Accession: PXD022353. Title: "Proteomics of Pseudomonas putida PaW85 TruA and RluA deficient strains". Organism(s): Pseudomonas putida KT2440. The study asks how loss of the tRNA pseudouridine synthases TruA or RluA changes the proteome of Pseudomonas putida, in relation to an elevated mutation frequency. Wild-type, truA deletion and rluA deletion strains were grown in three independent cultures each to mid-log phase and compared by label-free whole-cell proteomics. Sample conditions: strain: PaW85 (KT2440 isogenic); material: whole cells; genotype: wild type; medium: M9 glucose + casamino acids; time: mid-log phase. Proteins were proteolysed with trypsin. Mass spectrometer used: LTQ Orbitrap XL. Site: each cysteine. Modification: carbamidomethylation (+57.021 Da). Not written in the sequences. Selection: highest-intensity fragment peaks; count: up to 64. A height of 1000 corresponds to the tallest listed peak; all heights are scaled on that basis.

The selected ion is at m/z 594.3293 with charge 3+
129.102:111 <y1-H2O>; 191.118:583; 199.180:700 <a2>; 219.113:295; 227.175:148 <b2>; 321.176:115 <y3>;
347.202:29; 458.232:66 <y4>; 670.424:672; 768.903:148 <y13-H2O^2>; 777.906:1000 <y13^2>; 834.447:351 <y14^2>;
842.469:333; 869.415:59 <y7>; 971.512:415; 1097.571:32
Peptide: LLAVRPYVTYFHSSK - 0.90
Modifications: none
Precursor error: -0.6 ppm
Intensity explained: 53%
Bond coverage: 5 of 14
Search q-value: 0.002
Precursor neutral mass: 1779.966 Da